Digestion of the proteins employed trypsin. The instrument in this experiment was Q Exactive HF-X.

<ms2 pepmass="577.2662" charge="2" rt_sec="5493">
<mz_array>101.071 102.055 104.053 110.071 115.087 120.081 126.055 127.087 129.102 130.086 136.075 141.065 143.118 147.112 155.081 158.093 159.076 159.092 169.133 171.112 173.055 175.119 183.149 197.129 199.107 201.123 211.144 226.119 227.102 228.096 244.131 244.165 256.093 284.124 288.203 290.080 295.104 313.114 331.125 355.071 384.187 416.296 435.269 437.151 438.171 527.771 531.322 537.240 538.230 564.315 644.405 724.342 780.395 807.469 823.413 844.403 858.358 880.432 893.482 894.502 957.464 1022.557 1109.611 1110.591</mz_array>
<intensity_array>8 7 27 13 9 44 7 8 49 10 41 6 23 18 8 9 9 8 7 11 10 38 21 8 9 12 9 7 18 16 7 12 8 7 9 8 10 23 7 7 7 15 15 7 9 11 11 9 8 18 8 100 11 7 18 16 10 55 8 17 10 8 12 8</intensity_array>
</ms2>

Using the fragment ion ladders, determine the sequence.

A precursor at m/z 577.2662 with charge 2+ means a neutral mass of 1152.518 Da.

y ladder (C-terminus first), start = water + proton (19.018):
y1 175.119: +156.101 = R
y2 288.203: +113.084 = L/I
y3 435.269: +147.066 = F
y4 564.315: +129.046 = E
y5 724.342: +160.027 = C(+57.02)
y6 823.413: +99.071 = V
y7 880.432: +57.019 = G
Subtract the last y ion from the whole peptide (MH+): 273.09 = maybe S + W; order not shown

Reading the b ions from the N-terminus, with a proton (1.007) as the start:
b2 173.055: +172.048 = maybe D + G; order not shown
b4 331.125: +158.070 = maybe A + S, or G + T; order not shown

b 173.055 plus y 880.432 differs from the neutral mass plus two protons by 101.05 = T

Partial sequence: [172.048 Da]TGVC(+57.02)EFLR. L is written for L/I.

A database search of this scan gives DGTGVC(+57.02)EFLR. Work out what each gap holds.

172.048 Da is DG, whose residues add up to 172.048.
Whole peptide: calculated 1152.523 Da, measured 1152.518.

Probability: 0.99
Explained peaks: 102.06 = imm. E, 120.08 = imm. F, 158.09 = y1-NH3, 173.06 = b2, 175.12 = y1, 256.09 = b3-H2O, 288.20 = y2, 313.11 = b4-H2O, 331.13 = b4, 435.27 = y3, 437.15 = int C(+57.02)EF, 564.32 = y4, 724.34 = y5, 823.41 = y6, 880.43 = y7
Likely co-fragmented peptide: MGGPEFSQSYLDKLR/3 at m/z 576.62, with 416.30 = y3, 531.32 = y4, 644.41 = y5, 807.47 = y6, 894.50 = y7, 1022.56 = y8